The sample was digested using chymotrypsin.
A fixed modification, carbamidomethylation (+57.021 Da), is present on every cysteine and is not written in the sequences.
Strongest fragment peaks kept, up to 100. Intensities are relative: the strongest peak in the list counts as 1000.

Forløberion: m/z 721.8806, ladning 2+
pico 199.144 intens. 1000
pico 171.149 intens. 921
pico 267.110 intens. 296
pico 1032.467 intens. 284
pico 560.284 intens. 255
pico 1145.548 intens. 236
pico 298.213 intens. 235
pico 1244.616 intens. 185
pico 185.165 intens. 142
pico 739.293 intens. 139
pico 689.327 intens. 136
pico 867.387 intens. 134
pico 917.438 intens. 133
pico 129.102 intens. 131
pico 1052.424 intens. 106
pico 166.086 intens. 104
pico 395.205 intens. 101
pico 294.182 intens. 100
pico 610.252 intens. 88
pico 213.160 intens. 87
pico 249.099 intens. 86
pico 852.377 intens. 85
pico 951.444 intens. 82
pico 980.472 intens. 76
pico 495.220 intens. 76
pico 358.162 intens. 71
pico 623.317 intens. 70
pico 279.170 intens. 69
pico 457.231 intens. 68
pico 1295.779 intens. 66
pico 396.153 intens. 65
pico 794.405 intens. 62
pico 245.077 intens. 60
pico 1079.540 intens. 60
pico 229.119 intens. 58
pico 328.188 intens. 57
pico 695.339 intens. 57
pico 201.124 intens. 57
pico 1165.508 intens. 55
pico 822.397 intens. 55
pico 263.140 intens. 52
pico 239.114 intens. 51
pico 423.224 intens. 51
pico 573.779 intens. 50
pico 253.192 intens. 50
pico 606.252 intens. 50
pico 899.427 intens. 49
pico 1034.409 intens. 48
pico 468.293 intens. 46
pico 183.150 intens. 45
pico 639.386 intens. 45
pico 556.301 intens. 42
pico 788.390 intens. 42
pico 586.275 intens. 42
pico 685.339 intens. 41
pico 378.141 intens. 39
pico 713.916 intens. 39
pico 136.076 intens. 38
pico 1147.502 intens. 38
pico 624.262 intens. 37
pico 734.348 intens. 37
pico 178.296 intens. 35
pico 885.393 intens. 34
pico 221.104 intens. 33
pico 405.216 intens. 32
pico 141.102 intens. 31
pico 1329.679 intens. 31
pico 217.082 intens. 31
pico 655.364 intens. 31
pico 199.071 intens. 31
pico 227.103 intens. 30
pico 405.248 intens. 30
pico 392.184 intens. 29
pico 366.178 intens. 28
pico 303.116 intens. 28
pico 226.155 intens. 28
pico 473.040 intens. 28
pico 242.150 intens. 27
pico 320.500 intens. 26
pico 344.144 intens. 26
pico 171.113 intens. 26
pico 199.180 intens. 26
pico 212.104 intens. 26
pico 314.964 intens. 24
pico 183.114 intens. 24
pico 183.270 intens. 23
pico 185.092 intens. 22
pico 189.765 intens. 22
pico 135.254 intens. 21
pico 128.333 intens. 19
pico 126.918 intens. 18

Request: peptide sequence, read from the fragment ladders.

The 2+ precursor at m/z 721.8806 corresponds to a neutral mass of 1441.747 Da.

From the C-terminus, the y series, with water plus one proton (19.018) as its origin:
y1 166.086: +147.068 = F
y2 294.182: +128.096 = K
y3 423.224: +129.042 = E
y4 560.284: +137.060 = H
y5 689.327: +129.043 = E
y6 788.390: +99.063 = V
y7 917.438: +129.048 = E
y8 1032.467: +115.029 = D
y9 1145.548: +113.081 = L/I
y10 1244.616: +99.068 = V
Step from the last y ion to MH+: 198.14 = tentatively V + V

For the b series, read from the N-terminus and start from a proton (1.007):
b2 199.144: +198.137 = tentatively V + V
b3 298.213: +99.069 = V
b? 655.364: +357.151 = an unread stretch

Together the steps give [gap 198.137]VLDEVEHEKF, with each open stretch written as its mass. Leu and Ile weigh the same, so both are written L.

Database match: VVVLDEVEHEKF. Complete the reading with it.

198.137: VV, 198.137 by calculation
Its calculated mass is 1441.745 Da, and the precursor gives 1441.747.

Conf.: 99%
Explained peaks:
166.086 y1
294.182 y2
423.224 y3
560.284 y4
689.327 y5
788.390 y6
917.438 y7
1032.467 y8
1145.548 y9
1244.616 y10
199.144 b2
298.213 b3
655.364 b6
405.216 y3-H2O
899.427 y7-H2O
171.149 a2
185.165 int VL-CO
201.124 int LD-CO
213.160 int VL
217.082 int DE-CO
229.119 int LD
239.114 int EH-CO
245.077 int DE
249.099 int EH-H2O
267.110 int EH
328.188 int VLD
344.144 int DEV
358.162 int LDE
366.178 int VEH
378.141 int EHE-H2O
395.205 int HEK
396.153 int EHE
457.231 int VLDE
495.220 int EVEH